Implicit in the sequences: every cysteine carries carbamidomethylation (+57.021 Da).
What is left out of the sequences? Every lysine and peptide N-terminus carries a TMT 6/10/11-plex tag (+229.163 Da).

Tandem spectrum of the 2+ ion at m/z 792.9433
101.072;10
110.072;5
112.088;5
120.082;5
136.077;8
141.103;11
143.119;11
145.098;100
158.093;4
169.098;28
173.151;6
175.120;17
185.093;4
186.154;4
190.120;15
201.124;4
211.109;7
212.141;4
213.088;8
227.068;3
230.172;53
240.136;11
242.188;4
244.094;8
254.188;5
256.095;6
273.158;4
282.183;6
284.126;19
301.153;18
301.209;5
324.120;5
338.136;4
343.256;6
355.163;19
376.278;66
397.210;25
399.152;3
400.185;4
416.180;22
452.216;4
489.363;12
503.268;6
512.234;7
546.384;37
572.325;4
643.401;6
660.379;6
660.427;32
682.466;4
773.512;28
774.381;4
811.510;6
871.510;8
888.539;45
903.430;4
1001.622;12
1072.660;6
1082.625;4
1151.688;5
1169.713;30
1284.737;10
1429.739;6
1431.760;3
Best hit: ASDVGDEPLLIAR
Confidence: 70%
Runners-up: anything else (30%)
Precursor neutral mass: 1583.872 Da
Fragment assignments:
imm(R-NH3) 112.088
y1-NH3 158.093
y1 175.120
cleaved tag 230.172
b1 301.209
b3 503.268
y6 682.466
b6 774.381
y7 811.510
b7 903.430
y10 1082.625

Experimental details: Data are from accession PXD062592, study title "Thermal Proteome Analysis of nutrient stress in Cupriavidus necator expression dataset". Organism: Cupriavidus necator H16. Conditions of this sample: strain: H16; material: cells. The peptides result from digestion with trypsin. What were the spectra measured on? Q Exactive. Charge deconvolution was applied to those fragments whose charge was readable.